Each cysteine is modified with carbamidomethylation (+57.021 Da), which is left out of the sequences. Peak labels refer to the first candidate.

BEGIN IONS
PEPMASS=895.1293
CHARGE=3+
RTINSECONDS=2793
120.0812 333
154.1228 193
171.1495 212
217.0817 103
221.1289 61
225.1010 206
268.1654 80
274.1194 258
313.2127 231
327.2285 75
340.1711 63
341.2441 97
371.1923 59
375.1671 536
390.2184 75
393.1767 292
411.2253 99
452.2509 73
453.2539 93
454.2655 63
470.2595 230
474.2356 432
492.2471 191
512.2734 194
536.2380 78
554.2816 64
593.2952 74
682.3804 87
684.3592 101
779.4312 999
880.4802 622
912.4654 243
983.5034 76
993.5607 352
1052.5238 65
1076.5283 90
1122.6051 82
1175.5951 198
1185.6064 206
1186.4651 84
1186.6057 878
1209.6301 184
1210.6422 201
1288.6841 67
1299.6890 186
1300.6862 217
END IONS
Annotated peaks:
- 120.0812: F immonium
- 217.0817: SE internal
- 268.1654: PAV internal
- 274.1194: b2-H2O
- 375.1671: b3-H2O
- 390.2184: y7++
- 393.1767: b3
- 411.2253: y3
- 454.2655: KPEV internal
- 470.2595: PAVTT internal
- 474.2356: b4-H2O
- 492.2471: b4
- 512.2734: y4
- 554.2816: PEVID internal
- 593.2952: b5
- 682.3804: y6
- 779.4312: y7
- 880.4802: y8
- 993.5607: y9
- 1076.5283: b9
- 1122.6051: y10
- 1175.5951: b10
- 1209.6301: y11
- 1210.6422: y11 M+1
- 1288.6841: b11
Sequence: (carb)-TFTVTEKPEVIDASELTPAVTTYK (0.90)
Modifications: carbamylation on the N-terminus; Formula: C120H191N27O42; Theoretical neutral mass: 2682.3640 Da; Explained intensity: 63%; Bonds covered: 14 of 23; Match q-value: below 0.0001; Protein match: Immunoglobulin G-binding protein G (spg, P06654); Neutral mass: 2682.366 Da

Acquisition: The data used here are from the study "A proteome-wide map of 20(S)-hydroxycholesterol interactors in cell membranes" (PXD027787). The sample analysed here came from Mus musculus. Sample details: strain: NIH3T3; material: cell lysate; extract: biotinylated 20(S)-hydroxycholesterol probe pulldown. The proteins were cleaved with trypsin. The technique used to fragment the peptides was HCD.